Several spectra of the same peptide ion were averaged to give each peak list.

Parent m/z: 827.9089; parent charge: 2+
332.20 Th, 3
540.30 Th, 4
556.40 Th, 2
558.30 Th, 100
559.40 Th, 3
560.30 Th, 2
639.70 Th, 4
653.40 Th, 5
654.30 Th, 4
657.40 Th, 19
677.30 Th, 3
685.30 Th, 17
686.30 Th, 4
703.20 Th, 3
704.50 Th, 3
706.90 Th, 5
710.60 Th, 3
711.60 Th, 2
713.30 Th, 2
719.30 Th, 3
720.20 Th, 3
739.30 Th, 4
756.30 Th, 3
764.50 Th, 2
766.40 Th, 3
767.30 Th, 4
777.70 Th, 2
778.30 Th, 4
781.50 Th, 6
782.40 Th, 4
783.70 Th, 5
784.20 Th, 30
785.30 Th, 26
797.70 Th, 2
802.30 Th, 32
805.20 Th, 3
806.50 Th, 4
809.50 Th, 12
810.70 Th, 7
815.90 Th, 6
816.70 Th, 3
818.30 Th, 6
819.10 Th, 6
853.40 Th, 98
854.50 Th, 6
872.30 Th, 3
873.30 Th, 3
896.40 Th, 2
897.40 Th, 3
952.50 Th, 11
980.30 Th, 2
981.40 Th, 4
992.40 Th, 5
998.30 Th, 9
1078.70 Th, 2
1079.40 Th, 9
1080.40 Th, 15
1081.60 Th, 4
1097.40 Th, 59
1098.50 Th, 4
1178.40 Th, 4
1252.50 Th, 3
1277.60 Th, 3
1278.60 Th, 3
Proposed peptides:
1) ELC[Carbamidomethyl]GNEVPVVPEQGK (99%)
Mods: carbamidomethylation on C3
Formula: C70H115N19O25S
Intensity explained: 70%
Backbone bonds with an ion: 7 of 14
Species: Rattus norvegicus
Residues whose order the peaks leave open: E1-C3, G4-E6, P11-E12, Q13-K15
Peak identities: y3+ +QGK = 332.20; y5+ +PE = 558.30; y6+ +V = 657.40; y7+ +V = 756.30; y8+ +P = 853.40; y9+ +V = 952.50; y12+ +GNE = 1252.50; b6+ = 703.20; b7+ +V = 802.30; b9+ +PV = 998.30; b10+ +V = 1097.40; y5-H2O+ = 540.30; y7-NH3+ = 739.30; b6-H2O+ = 685.30; b7-H2O+ = 784.20; b9-NH3+ = 981.40; b10-H2O+ = 1079.40; b10-NH3+ = 1080.40; y5+ iso1 = 559.40; y8+ iso1 = 854.50; b10+ iso1 = 1098.50

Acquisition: Material from Rattus norvegicus was analysed. Fragmentation: CID. Fragment tolerance: 0.5 m/z.